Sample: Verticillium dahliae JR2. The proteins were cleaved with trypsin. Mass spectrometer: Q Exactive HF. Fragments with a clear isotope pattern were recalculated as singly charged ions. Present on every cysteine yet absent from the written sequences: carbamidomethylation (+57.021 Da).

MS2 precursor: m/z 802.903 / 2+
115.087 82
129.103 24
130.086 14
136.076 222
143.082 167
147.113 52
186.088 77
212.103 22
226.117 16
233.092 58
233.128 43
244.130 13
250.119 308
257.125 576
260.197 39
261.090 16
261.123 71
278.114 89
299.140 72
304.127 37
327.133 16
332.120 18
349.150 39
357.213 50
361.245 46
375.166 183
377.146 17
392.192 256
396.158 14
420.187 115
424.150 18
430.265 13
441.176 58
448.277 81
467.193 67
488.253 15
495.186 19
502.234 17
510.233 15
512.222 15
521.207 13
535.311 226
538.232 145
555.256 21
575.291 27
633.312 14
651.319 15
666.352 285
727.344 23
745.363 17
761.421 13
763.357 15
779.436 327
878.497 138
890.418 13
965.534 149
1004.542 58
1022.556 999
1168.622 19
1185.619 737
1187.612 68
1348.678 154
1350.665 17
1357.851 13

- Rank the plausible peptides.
  AANYYGSVIMSSTIK (confidence 99%)

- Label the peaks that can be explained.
  1022.556 [y10], 1185.619 [y11], 257.125 [b3], 779.436 [y7], 250.119 [int NY-28], 666.352 [y6], 392.192 [a4], 535.311 [y5], 136.076 [Y immonium], 143.082 [b2], 1348.678 [y12], 965.534 [y9], 878.497 [y8], 420.187 [b4], 278.114 [int NY], 115.087 [a2], 448.277 [y4], 186.088 [int AN], 299.140 [int YY-28], 441.176 [int NYY], 1004.542 [y10-18], 147.113 [y1], 357.213 [int GSVI], 361.245 [y3], 260.197 [y2], 349.150 [int ANY], 129.103 [y1-18], 327.133 [int YY], 226.117 [int GSV-18], 130.086 [y1-17], 761.421 [y7-18], 430.265 [y4-18], 244.130 [int GSV]